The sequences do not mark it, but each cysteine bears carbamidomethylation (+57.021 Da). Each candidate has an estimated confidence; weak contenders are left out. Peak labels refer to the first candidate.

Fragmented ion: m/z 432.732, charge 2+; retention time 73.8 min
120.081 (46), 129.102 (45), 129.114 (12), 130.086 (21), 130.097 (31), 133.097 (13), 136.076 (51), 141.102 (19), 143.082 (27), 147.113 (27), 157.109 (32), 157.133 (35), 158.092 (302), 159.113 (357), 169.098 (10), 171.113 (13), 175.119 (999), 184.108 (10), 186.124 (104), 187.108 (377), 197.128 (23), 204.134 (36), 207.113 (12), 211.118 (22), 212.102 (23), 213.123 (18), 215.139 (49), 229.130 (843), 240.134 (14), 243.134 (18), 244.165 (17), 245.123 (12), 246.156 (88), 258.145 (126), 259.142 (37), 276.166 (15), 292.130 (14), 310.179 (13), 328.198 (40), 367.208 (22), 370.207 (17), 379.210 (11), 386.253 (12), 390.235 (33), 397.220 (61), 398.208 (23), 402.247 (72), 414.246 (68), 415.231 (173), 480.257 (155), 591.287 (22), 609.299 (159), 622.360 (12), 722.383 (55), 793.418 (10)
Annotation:
120.081: imm(F)
129.114: imm(R)
143.082: b2
157.109: y1-H2O
158.092: y1-NH3
175.119: y1
259.142: y2-NH3
276.166: y2
480.257: y4
591.287: y5-H2O
609.299: y5
722.383: y6
793.418: y7
Assignment: AAIEGFTR
Confidence: 99%
Elemental formula: C38H61N11O12
Calculated mass: 863.4501 Da
Matched intensity: 39%
Cleavages seen: 6 of 7
Protein's organism: Aspergillus fumigatus
Observed mass: 863.449 Da

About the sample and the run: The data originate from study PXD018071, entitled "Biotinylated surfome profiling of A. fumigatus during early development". Derived from Aspergillus fumigatus CEA10. Proteolysis: trypsin. The instrument used was Q Exactive HF.